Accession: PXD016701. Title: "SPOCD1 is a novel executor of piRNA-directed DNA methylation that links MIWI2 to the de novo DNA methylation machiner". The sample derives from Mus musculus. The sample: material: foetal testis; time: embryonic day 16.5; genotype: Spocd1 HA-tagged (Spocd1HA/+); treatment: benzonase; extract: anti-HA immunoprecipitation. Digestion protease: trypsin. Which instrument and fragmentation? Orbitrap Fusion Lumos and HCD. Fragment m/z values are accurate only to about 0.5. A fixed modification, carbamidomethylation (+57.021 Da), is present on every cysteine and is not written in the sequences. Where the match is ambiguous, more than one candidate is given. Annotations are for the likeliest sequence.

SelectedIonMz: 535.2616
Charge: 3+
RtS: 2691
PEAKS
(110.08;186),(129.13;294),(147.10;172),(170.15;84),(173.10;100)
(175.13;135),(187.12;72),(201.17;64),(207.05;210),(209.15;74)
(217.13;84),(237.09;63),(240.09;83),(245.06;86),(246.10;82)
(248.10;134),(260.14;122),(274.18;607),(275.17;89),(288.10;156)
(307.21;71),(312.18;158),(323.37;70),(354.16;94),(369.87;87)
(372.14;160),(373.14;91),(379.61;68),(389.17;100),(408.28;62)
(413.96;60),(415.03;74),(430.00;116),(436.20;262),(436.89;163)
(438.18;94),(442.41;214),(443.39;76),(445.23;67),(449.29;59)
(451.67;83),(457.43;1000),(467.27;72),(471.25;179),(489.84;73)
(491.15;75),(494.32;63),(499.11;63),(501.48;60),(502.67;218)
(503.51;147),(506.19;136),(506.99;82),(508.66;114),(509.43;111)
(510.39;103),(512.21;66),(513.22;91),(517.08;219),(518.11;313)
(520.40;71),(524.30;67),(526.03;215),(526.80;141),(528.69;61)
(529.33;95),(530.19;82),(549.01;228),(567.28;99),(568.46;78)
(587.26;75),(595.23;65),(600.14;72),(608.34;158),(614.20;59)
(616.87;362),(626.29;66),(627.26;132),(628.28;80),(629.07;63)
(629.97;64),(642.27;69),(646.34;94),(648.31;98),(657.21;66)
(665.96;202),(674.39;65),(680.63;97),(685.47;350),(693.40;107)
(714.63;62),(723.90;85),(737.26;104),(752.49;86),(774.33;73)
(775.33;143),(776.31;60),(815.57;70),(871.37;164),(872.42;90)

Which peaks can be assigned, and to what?
y1	175.13
y2	274.18
y3	389.17
y4	518.11
y5	646.34
y6	775.33
y8²⁺	502.67
y9²⁺	567.28
y10²⁺	616.87
y11²⁺	685.47
y11³⁺	457.43
b3	372.14
b4	471.25
b11²⁺	665.96
b3-H2O	354.16
a2	207.05
p-H2O³⁺	529.33
imm(H)	110.08
y6 13C	776.31

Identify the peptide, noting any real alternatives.
SFHVETQEKEDVR
ID confidence: 99%

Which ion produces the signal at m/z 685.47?
The ion at m/z 685.47 is y11²⁺, corresponding to the last 11 residues (HVETQEKEDVR), charge 2+.

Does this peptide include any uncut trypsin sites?
The chain stayed uncut after K9, which makes 1.

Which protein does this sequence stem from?
steroid 11beta-monooxygenase (Cyp11b1, Q3TG86), residues 468 to 480.